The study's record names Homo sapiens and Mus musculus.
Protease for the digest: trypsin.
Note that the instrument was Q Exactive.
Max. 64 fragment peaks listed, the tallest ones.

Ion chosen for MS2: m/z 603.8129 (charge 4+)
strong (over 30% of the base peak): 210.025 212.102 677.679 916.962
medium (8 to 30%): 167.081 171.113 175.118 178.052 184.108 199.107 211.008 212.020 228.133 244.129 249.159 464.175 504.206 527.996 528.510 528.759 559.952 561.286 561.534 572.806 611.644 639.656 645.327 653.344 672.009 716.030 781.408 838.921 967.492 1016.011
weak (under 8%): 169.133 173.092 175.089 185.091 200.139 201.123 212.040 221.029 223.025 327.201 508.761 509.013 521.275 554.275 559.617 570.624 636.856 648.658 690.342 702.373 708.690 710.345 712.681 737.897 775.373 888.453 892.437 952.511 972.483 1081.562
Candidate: VAPNPTGVDSAMKEEVQRLQSR (prob. 99%)
Theoretical neutral mass: 2411.2227 Da | Precursor mass error: -0.1 ppm | Matched intensity: 43% | Protein match: Epidermal growth factor-like protein 7 (EGFL7, Q9UHF1) | Organism: Homo sapiens | Observed mass: 2411.222 Da | Residues whose order the peaks leave open: V1-A2, P3-N4, E14-S21
Identified fragments: 171.113 (b2), 175.118 (y1), 521.275 (y13+++), 559.617 (y14+++), 559.952 (y14+++ 13C), 561.286 (y20++++), 561.534 (y20++++ 13C), 572.806 (y9++), 611.644 (y16+++), 636.856 (y10++), 645.327 (y17+++), 677.679 (y18+++), 690.342 (b14-H2O++), 702.373 (y11++), 737.897 (y12++), 781.408 (y13++), 838.921 (y14++), 888.453 (y15++), 916.962 (y16++), 967.492 (y17++), 1016.011 (y18++)